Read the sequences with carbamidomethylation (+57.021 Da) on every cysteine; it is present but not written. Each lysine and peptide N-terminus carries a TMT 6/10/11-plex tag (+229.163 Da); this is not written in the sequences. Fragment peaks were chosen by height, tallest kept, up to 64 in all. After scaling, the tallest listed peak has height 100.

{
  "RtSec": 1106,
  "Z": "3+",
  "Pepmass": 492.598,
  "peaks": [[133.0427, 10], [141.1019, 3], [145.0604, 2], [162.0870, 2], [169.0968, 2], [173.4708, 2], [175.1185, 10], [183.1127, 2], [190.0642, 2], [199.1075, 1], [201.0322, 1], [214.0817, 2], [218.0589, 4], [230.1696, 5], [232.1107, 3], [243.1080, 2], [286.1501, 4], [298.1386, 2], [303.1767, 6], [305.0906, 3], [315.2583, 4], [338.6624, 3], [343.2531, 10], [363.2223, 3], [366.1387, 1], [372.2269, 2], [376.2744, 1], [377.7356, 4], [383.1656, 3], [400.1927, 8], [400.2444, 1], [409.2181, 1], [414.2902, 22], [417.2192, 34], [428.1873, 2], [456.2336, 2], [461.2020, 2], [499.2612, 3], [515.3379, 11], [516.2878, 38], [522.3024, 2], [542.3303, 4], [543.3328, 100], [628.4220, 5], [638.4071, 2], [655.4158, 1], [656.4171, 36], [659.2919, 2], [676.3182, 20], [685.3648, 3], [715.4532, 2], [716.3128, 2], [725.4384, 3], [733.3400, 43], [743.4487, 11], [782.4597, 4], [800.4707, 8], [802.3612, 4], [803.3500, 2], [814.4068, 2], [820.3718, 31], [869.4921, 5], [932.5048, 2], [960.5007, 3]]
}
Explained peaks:
mz,ion
133.0427,immonium C(cam)
145.0604,internal SG
175.1185,y(1)
190.0642,internal GC-CO
218.0589,internal GC
230.1696,intact tag
243.1080,internal NQ
286.1501,y(2)-NH3
303.1767,y(2)
305.0906,internal SGC
315.2583,a(1)
338.6624,y(5)^2
343.2531,b(1)
400.1927,y(3)-NH3
414.2902,b(2)
417.2192,y(3)
499.2612,y(4)-NH3
515.3379,a(3)
516.2878,y(4)
543.3328,b(3)
628.4220,a(4)
638.4071,b(4)-H2O
656.4171,b(4)
659.2919,y(5)-NH3
676.3182,y(5)
715.4532,a(5)
716.3128,y(6)-NH3
725.4384,b(5)-H2O
733.3400,y(6)
743.4487,b(5)
782.4597,b(6)-H2O
800.4707,b(6)
802.3612,y(7)-H2O
803.3500,y(7)-NH3
820.3718,y(7)
932.5048,a(7)
960.5007,b(7)
Ranked matches:
  IAELSGCVNQR, high, 99%
Elemental formula: C58[13C]4H107N18[15N]O20S
Protein match: Aminopeptidase-like protein (CTHT_0065300, G0SG74)
Protein's organism: Chaetomium thermophilum
Observed mass: 1474.772 Da

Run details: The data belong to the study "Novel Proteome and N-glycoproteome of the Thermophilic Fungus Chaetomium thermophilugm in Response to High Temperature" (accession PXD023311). Organism(s): Thermochaetoides thermophila. Experimental condition: strain: CGMCC 3.17990; material: mycelium; medium: CCM medium; time: 3 days growth; temperature: 30, 50 and 55 °C mixed in one TMT set; fraction: 10. Digestion: trypsin. Instrument: Q Exactive Plus, HCD.